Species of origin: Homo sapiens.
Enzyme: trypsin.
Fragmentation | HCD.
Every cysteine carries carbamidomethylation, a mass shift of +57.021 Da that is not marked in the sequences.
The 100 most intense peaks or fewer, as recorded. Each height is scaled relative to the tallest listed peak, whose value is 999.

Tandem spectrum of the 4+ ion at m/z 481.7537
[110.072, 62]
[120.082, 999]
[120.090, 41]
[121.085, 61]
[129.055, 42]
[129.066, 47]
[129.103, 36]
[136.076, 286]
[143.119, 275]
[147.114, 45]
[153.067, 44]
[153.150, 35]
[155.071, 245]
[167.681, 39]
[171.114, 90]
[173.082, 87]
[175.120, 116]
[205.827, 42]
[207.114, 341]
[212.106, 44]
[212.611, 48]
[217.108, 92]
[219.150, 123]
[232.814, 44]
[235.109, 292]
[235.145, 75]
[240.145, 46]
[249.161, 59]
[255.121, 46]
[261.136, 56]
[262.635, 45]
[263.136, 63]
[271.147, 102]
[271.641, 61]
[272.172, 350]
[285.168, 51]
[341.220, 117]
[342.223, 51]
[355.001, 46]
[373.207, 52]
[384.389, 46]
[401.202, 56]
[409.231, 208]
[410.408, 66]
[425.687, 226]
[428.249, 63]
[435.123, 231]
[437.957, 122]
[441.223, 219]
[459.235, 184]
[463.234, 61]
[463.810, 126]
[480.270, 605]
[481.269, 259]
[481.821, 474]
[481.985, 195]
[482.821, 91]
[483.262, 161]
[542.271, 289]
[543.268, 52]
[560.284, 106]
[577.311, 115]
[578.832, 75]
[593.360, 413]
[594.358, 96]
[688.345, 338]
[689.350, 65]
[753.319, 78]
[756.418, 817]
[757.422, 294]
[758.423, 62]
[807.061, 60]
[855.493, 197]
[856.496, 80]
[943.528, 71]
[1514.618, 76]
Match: RQSSTQFSFVYLAHPR, 99%
Molecular formula: C87H130N26O24
Calculated mass: 1922.9751 Da
Explained intensity: 52%
Neutral mass: 1922.986 Da
Fragment assignments:
ion	m/z
immonium F	120.082
y6	756.418
y5	593.360
y2	272.172
internal FS-CO	207.114
b6	688.345
y6 13C	757.422
internal FS	235.109
b5-H2O	542.271
immonium Y	136.076
b4-H2O	441.223
y3	409.231
y7	855.493
b4	459.235
y1	175.120
b5	560.284
y7 13C	856.496
b6 13C	689.350
y7++	428.249
immonium H	110.072
y6 13C2	758.423
b5-H2O++	271.641
y4-NH3	463.234
immonium F 13C	121.085
b2	285.168